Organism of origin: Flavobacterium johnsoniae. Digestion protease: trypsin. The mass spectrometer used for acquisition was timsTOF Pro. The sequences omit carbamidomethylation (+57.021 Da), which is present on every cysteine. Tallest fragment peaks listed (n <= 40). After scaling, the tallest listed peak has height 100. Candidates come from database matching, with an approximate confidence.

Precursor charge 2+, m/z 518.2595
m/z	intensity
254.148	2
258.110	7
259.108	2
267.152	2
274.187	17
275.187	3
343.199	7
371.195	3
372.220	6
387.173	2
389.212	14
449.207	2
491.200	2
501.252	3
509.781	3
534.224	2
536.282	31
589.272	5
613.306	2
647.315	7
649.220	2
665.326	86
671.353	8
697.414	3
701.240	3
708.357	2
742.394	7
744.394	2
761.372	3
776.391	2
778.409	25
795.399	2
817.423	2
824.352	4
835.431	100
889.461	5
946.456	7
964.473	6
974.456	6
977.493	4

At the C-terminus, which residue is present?
Arginine, written R.

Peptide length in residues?
It contains 9 residues.

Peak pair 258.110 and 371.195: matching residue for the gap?
The step is 113.085; leucine or isoleucine (L/I) has residue mass 113.084 and matches it.

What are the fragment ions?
[(258.110, "b3"), (274.187, "y2"), (343.199, "a4"), (371.195, "b4"), (389.212, "y3"), (536.282, "y4"), (665.326, "y5"), (778.409, "y6"), (817.423, "y7-H2O"), (835.431, "y7"), (946.456, "y8-H2O"), (964.473, "y8")]

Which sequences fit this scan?
AEGIEFDVR
Confidence: 99%

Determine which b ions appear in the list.
b3 and b4.

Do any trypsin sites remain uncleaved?
No.